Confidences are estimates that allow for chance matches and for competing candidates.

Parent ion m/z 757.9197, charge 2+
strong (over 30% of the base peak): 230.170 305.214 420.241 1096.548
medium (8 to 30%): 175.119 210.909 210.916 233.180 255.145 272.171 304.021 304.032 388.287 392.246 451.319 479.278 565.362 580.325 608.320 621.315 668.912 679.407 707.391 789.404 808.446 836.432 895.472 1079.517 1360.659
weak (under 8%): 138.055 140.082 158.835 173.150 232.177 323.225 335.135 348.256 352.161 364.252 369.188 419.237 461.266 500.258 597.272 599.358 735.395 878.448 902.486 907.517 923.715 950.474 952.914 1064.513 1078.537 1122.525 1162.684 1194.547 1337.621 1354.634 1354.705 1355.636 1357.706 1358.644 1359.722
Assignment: (+304.21)-SSEVENNK(+304.21)
Reliability: 0.99
Modifications: a TMTpro tag on the N-terminus and a TMTpro tag on K8 | Molecular formula: C51[13C]14H109N13[15N]4O23 | Theoretical neutral mass: 1513.8233 Da | Error: +1.0 ppm | Bonds covered: 7 of 7 | Neutral mass: 1513.825 Da
Peaks accounted for: 451.319 -> y1; 565.362 -> y2; 679.407 -> y3; 808.446 -> y4; 907.517 -> y5; 392.246 -> b1; 479.278 -> b2; 608.320 -> b3; 707.391 -> b4; 836.432 -> b5; 950.474 -> b6; 1064.513 -> b7; 461.266 -> b2-H2O; 364.252 -> a1; 580.325 -> a3; 305.214 -> cleaved tag

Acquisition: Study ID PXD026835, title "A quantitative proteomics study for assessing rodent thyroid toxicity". Sample origin: Rattus norvegicus. Conditions of this sample: strain: Wistar (RjHan:WI), male; material: liver; fraction: 2. The digest was prepared with trypsin. Mass spectrometer: Q Exactive HF. Fragmentation method: HCD.